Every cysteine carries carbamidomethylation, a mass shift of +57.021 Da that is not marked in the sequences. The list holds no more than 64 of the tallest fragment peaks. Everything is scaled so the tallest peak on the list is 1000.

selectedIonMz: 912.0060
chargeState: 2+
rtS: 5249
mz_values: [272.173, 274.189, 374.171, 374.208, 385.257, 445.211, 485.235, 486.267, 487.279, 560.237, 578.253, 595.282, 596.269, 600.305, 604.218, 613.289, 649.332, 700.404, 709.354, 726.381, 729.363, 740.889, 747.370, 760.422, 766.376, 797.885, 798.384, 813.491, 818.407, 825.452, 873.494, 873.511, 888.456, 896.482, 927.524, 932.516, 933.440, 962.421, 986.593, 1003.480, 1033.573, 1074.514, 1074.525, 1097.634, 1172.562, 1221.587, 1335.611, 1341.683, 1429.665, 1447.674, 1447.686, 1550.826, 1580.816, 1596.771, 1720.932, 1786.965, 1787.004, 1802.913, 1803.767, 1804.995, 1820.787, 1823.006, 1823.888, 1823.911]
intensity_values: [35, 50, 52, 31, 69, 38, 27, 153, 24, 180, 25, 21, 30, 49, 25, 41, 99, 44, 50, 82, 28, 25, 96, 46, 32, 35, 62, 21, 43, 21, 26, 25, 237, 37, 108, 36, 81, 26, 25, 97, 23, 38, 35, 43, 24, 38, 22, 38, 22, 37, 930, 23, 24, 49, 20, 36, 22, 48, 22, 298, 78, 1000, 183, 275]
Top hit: QIADGQLGINLSEVLPR
ID confidence: 90%
PTMs: none
Chemical formula: C79H135N23O26
Bonds covered: 8 of 16
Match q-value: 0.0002
Observed mass: 1821.997 Da
Annotated peaks:
- 272.17: y2
- 385.26: y3
- 700.40: y6
- 813.49: y7
- 927.52: y8
- 1097.63: y10
- 485.24: b5
- 613.29: b6
- 726.38: b7
- 896.48: b9
- 595.28: b6-H2O
- 596.27: b6-NH3
- 709.35: b7-NH3
- 766.38: b8-NH3
- 1823.01: precursor

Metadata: Septimatrevirus and Pbunavirus phages were isolated and characterized for host range against carbapenem-resistant Pseudomonas aeruginosa, cytotoxicity and cocktail stability. Proteomics was used to characterize a purified phage preparation (virion proteins); a single run is deposited. Digestion of the proteins employed trypsin. For these measurements the instrument was timsTOF HT.